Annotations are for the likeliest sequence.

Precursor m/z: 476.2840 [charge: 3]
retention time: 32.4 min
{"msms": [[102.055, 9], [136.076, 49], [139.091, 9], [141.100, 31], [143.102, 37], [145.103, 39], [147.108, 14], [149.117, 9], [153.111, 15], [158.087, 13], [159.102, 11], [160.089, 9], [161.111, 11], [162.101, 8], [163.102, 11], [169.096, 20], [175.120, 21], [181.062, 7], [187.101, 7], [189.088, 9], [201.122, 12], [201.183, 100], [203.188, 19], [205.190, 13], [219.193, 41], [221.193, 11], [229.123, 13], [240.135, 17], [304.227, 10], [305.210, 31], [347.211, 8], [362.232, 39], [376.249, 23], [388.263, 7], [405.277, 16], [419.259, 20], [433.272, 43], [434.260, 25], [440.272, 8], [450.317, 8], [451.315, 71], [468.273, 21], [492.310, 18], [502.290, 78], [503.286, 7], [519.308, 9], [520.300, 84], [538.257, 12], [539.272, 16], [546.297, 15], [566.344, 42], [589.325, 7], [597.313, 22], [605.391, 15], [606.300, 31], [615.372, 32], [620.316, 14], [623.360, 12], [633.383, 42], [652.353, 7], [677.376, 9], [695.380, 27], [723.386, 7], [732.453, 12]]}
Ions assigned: 451.315 [y1], 566.344 [y2], 695.380 [y3], 362.232 [b1], 433.272 [b2], 520.300 [b3], 633.383 [b4], 732.453 [b5], 677.376 [y3-H2O], 502.290 [b3-H2O], 615.372 [b4-H2O], 405.277 [a2], 492.310 [a3], 605.391 [a4], 102.055 [imm(E)], 305.210 [cleaved tag]
Candidate: [iTRAQ8plex]-GASIVEDK[iTRAQ8plex] [high, 99%]
Modified residues: an iTRAQ 8-plex tag on the N-terminus and an iTRAQ 8-plex tag on K8 | Explained intensity: 40% | Backbone bonds with an ion: 7 of 7 | Residues the ladder does not order: none

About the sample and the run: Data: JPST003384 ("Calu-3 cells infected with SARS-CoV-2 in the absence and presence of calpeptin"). Species sampled: Homo sapiens. The sample: strain: Calu-3; material: cells. Proteins were proteolysed with trypsin. The experiment used TripleTOF 5600 as its mass spectrometer.